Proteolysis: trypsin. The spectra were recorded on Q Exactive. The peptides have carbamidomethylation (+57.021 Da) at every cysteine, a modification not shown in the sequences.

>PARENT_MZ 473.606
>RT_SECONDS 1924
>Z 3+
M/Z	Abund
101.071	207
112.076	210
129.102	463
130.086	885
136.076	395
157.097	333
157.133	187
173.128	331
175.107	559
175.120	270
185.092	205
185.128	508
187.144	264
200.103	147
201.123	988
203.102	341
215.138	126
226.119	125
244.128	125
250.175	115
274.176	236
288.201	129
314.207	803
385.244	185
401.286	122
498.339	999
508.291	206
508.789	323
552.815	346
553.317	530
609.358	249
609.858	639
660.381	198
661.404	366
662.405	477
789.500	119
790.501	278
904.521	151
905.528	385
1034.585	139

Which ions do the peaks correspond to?
101.071 is Imm-Q; 136.076 is Imm-Y; 175.107 is a(2); 175.120 is y(1); 185.092 is b(2)-H2O; 203.102 is b(2); 288.201 is y(2); 401.286 is y(3); 498.339 is y(4); 661.404 is y(5); 789.500 is y(6); 904.521 is y(7)

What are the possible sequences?
TTLAQDKYPIIR
Est. probability: 99%

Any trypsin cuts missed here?
1 left uncut: after K7.